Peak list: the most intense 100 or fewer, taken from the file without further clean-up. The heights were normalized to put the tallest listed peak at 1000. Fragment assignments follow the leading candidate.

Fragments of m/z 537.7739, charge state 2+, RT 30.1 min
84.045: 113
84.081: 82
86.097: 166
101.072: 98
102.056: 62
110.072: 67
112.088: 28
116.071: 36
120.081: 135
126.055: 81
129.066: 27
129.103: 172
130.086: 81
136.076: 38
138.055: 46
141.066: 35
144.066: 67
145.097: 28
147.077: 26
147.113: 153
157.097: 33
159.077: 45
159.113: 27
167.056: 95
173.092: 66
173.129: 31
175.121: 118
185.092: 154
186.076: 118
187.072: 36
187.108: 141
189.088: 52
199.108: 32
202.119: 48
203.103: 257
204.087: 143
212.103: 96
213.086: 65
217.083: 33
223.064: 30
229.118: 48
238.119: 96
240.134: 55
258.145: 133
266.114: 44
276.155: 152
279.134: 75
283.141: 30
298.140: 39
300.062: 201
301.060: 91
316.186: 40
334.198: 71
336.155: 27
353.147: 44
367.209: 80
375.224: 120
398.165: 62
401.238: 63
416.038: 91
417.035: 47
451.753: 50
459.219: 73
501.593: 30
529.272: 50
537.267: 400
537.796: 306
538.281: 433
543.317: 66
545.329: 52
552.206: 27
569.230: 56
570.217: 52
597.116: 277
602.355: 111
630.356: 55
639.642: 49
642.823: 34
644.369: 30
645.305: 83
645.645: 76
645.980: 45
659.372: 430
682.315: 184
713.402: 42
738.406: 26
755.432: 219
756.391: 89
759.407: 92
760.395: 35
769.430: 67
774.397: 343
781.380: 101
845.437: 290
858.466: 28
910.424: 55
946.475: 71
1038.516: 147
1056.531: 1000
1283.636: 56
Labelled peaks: 84.045 [immonium E-H2O], 84.081 [immonium K-NH3], 86.097 [immonium L/I], 101.072 [a1], 102.056 [immonium E], 129.103 [y1-H2O], 130.086 [y1-NH3], 147.113 [y1], 202.119 [a2], 212.103 [b2-H2O], 213.086 [b2-NH3], 258.145 [y2-H2O], 276.155 [y2], 283.141 [b3-H2O], 375.224 [y3], 398.165 [b4-H2O], 545.329 [y5], 569.230 [b7-H2O], 570.217 [b7-NH3], 602.355 [y6], 659.372 [y7], 682.315 [b8-H2O], 756.391 [y8-H2O], 774.397 [y8], 781.380 [b9-H2O], 845.437 [y9], 910.424 [b10-H2O], 946.475 [y10]
Possible sequences: {"QTADGGGLVEK": "almost certain, 99%"}
Bonds covered: 9 of 10
Species: Homo sapiens
Residues whose order the peaks leave open: G7-L8

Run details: Material from Homo sapiens was analysed. The sample: extract: MHC class I immunoprecipitated peptides. Protease: none. The experiment used orbitrap as its mass spectrometer.